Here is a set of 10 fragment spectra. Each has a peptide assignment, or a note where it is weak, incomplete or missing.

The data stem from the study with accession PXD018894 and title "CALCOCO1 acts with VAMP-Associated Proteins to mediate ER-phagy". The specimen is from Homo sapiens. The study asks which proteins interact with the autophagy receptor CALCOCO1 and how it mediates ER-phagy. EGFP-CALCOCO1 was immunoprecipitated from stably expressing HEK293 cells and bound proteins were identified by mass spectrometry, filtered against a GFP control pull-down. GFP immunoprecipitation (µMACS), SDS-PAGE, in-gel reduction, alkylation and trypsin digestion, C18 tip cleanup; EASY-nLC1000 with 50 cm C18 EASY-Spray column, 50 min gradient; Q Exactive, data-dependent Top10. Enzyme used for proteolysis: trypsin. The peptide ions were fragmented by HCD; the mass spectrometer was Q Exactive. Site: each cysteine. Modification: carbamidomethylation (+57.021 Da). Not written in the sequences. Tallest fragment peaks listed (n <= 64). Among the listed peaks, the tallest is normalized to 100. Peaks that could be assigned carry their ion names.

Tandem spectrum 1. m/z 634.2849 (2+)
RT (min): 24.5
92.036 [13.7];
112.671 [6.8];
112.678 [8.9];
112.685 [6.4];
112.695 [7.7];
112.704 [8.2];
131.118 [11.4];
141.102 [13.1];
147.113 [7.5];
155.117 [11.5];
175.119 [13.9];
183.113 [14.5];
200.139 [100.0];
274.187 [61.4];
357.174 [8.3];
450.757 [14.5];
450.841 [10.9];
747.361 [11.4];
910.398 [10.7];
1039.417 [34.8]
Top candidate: unidentified

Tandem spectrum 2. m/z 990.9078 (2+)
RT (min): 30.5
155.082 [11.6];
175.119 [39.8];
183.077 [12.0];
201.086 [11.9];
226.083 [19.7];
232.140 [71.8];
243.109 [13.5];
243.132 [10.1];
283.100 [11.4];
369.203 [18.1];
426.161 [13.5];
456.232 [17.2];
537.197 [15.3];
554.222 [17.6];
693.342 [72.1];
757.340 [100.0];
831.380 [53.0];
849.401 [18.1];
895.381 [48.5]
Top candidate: not identified

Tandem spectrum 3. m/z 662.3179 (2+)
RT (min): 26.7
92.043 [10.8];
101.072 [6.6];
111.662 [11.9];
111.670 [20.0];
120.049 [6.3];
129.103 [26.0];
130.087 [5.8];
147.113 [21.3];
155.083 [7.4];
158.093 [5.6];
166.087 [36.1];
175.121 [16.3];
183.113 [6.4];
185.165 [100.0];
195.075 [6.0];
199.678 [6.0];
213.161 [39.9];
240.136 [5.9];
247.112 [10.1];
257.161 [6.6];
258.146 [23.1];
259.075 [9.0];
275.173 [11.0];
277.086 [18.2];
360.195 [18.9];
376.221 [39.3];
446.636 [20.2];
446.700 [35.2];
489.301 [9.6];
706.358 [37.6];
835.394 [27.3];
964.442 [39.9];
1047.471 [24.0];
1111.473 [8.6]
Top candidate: not identified

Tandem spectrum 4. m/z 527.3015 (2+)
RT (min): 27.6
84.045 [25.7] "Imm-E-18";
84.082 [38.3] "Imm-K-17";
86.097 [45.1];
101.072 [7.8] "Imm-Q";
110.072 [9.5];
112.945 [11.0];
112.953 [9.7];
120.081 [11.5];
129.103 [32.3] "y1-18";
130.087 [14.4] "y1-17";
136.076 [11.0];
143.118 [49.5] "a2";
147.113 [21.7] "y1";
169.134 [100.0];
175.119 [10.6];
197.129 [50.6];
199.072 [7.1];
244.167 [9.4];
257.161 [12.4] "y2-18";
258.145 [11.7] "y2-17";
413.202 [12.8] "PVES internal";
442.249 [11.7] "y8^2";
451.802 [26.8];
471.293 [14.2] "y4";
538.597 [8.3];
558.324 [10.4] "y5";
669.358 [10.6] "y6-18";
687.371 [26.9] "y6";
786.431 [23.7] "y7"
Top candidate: AVPVESPVQK, probability 0.99
Bond coverage: 6 of 9; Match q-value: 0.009; Source protein: Adenosine 3'-phospho 5'-phosphosulfate transporter 1 (SLC35B2, Q8TB61); Order not shown by the fragments: A1-V2, P7-Q9

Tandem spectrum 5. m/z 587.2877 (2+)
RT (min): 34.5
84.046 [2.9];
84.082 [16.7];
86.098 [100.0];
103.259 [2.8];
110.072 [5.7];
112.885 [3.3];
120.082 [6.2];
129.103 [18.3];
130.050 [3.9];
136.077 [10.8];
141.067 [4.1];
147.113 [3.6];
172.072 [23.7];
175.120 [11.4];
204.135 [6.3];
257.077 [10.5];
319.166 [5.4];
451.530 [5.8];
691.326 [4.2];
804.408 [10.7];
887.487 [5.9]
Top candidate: no reliable match

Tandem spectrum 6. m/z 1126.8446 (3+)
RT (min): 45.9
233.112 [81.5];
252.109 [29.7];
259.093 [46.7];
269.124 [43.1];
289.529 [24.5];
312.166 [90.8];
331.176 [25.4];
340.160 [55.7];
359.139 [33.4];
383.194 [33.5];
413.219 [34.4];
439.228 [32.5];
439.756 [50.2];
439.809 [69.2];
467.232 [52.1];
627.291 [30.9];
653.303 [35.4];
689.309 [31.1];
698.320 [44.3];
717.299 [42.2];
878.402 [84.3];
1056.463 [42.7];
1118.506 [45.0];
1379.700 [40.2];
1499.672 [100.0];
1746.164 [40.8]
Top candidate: no peptide assigned

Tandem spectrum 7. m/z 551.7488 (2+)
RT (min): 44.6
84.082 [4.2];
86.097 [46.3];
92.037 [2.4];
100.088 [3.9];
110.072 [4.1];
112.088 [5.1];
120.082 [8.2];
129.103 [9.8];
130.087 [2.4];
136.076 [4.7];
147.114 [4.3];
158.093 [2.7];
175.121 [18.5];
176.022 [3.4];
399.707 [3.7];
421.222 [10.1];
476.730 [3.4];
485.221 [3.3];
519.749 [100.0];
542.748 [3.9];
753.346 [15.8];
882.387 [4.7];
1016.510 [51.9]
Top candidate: no reliable match

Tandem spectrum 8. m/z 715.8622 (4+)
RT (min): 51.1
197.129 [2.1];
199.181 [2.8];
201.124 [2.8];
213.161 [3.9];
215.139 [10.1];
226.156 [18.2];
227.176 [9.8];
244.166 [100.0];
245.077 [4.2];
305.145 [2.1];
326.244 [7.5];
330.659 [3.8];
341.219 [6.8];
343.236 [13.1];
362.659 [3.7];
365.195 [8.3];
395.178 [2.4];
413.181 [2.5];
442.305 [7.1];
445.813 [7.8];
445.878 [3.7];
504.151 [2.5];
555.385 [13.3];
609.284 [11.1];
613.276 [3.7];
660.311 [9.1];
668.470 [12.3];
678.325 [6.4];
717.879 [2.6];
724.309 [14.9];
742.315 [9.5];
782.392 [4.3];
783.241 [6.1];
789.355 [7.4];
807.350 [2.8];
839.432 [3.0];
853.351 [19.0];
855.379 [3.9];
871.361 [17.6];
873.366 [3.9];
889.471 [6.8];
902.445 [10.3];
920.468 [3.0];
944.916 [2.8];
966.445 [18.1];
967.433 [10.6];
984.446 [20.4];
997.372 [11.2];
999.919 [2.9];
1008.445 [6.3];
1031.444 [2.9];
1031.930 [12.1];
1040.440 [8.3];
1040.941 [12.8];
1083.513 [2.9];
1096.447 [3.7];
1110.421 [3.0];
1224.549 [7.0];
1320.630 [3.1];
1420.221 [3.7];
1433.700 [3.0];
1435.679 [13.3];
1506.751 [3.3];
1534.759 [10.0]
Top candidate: unknown

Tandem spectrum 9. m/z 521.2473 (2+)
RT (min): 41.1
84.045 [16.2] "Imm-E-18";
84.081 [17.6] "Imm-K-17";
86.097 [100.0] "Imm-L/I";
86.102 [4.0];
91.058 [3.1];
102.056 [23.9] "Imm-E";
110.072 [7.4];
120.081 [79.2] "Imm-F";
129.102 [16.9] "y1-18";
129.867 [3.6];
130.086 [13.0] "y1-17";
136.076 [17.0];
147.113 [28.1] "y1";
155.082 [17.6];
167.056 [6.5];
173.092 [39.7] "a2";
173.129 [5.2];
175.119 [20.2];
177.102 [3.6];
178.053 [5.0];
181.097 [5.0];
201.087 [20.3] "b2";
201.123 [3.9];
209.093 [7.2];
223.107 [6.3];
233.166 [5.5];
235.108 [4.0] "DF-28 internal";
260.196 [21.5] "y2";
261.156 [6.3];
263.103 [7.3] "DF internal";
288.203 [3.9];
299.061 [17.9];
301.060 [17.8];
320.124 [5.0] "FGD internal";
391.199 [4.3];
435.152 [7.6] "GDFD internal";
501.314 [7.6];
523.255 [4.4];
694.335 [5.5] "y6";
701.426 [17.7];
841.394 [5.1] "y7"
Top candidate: AEFGDFDIK, probability 0.60

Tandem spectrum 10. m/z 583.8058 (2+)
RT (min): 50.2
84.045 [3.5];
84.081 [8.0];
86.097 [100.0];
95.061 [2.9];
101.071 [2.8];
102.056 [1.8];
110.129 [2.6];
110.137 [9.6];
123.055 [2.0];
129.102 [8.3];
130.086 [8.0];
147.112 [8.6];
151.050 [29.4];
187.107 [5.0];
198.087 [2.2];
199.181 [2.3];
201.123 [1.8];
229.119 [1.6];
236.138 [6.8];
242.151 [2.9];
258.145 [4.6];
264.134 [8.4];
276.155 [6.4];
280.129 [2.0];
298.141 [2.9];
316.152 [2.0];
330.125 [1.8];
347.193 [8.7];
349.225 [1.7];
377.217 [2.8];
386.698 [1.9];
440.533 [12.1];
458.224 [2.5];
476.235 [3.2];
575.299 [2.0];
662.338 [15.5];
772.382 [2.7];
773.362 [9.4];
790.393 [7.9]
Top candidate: unassigned